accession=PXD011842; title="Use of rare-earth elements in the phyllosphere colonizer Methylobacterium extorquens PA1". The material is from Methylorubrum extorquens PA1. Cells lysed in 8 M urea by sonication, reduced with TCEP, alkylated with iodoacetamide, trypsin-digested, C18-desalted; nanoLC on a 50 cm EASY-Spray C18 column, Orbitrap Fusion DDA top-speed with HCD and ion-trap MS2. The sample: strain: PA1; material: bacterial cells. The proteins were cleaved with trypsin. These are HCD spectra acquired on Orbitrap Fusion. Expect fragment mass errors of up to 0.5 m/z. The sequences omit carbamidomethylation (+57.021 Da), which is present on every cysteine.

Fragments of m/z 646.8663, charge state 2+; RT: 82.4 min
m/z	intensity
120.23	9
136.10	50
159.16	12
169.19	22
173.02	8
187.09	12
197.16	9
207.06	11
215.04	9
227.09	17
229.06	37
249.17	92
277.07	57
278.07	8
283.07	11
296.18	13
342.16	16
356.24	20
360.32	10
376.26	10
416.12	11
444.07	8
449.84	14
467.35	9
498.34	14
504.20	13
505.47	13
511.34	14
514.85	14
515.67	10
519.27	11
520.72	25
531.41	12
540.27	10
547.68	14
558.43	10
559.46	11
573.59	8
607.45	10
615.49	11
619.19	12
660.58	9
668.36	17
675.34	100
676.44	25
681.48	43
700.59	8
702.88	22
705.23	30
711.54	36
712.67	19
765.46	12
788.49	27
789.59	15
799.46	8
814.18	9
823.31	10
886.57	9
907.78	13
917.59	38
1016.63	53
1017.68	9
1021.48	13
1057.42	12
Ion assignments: 120.23 = imm. F; 136.10 = imm. Y; 249.17 = a2; 277.07 = b2; 376.26 = b3; 505.47 = b4; 675.34 = y6; 676.44 = y6 M+1; 788.49 = y7; 789.59 = y7 M+1; 886.57 = b8; 917.59 = y8; 1016.63 = y9; 1017.68 = y9 M+1
Interpretation: LYVELPGNFLK
Reliability: confident
Lower-ranked matches: none found
Mods: none
Chemical formula: C63H97N13O16
Precursor error: +0.3 ppm
Matched intensity: 42%